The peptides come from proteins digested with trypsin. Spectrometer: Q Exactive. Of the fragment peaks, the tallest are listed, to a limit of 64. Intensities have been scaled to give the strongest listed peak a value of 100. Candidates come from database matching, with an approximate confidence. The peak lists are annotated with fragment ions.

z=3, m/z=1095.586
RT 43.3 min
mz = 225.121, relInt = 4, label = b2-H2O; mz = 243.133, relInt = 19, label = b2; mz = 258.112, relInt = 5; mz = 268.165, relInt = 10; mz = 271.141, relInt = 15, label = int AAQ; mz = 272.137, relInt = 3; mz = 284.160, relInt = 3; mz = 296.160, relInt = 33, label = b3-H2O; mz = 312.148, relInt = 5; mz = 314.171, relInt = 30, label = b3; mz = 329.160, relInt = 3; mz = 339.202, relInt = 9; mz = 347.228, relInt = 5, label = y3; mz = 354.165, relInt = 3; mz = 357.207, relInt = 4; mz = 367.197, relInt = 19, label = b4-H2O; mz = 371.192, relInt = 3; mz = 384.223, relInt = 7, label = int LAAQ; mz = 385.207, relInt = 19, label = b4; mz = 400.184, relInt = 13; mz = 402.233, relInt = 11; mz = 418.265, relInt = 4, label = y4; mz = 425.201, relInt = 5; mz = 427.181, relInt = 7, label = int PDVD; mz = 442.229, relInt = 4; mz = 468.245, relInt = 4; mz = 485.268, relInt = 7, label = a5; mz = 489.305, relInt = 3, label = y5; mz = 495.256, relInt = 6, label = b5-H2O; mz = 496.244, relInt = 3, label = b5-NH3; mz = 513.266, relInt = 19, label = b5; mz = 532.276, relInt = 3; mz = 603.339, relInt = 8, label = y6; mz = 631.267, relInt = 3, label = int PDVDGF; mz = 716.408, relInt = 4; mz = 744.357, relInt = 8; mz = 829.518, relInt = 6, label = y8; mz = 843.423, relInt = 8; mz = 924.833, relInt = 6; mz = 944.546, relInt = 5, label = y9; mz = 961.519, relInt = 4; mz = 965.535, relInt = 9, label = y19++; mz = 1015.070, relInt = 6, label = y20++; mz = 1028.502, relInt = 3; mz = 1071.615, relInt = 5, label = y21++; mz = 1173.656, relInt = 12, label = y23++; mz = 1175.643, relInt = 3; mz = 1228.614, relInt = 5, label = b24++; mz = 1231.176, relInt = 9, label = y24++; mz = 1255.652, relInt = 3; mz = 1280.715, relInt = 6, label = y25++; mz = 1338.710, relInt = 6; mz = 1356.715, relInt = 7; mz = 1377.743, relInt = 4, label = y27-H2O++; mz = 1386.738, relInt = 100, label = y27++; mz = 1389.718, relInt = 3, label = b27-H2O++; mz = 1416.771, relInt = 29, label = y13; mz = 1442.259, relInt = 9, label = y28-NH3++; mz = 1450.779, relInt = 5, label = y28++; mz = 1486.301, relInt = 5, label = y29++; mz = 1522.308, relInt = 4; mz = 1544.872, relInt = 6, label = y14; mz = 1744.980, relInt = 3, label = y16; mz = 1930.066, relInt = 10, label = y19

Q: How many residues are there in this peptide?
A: 32 residues.

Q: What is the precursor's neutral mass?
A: Neutral mass: 3283.736 Da; formula: (m/z − 1.00728) × 3.

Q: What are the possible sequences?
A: ELAAQPDVDGFLVGGASLKPEFVDIINAATVK - confident, 99%